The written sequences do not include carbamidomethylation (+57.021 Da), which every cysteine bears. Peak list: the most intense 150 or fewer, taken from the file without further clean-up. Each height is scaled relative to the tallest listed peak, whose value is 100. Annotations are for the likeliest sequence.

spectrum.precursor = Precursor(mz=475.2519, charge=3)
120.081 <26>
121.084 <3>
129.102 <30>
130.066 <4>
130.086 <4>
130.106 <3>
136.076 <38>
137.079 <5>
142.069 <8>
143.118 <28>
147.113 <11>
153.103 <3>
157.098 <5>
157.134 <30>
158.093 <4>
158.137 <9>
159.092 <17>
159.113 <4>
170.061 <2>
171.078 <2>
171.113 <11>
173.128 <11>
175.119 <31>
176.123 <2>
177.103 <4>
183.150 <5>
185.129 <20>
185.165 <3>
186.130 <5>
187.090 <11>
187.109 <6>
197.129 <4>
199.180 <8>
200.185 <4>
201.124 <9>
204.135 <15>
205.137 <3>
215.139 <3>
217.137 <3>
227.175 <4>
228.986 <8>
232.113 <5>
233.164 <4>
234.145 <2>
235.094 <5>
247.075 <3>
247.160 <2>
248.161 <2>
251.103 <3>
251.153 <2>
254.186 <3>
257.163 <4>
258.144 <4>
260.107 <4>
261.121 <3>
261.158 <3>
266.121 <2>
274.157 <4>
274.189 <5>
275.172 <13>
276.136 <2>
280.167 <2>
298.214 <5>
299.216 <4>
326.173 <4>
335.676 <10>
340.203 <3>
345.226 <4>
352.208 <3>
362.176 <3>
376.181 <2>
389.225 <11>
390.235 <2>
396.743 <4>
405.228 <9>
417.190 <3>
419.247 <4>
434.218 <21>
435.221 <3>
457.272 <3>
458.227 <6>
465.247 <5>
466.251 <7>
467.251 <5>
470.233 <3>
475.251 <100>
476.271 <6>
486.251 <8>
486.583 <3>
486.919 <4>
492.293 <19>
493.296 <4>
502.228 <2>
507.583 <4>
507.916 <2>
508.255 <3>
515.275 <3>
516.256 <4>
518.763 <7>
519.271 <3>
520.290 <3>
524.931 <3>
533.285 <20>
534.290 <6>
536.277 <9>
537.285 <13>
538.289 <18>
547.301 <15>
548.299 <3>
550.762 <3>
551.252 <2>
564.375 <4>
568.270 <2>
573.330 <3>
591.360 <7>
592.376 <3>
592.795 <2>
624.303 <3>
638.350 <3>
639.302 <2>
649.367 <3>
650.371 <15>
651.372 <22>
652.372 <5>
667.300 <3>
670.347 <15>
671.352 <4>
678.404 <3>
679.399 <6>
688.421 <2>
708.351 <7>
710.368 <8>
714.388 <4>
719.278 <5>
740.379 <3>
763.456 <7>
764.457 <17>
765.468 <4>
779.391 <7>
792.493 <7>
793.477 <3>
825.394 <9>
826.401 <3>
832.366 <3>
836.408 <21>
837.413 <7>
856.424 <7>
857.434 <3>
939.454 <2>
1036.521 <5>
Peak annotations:
m/z 136.076: Imm-Y
m/z 137.079: Imm-Y 13C
m/z 158.093: y1-NH3+
m/z 175.119: y1+
m/z 176.123: y1+ 13C
m/z 257.163: y2-NH3+
m/z 274.157: y4++
m/z 274.189: y2+
m/z 276.136: b2+
m/z 389.225: b3+
m/z 417.190: y3-NH3+
m/z 434.218: y3+
m/z 435.221: y3+ 13C
m/z 475.251: precursor+++
m/z 547.301: y4+
m/z 548.299: y4+ 13C
m/z 710.368: y5+
m/z 714.388: b6+
m/z 825.394: y6+
m/z 826.401: y6+ 13C
Candidates, best first:
  M(ox)KIPLDYLCVR [confident]
Modified residues: oxidation on M1
Formula: C63H106N16O17S2
Mass error: -1.7 ppm
Explained intensity: 25%
Bond coverage: 8 of 10
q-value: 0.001
Precursor neutral mass: 1422.734 Da

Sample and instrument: Sample conditions: organism: Metallosphaera javensis; material: whole cells; treatment: none (host monoculture). The proteins underwent trypsin digestion. Which instrument and fragmentation? Orbitrap Exploris 480 and HCD.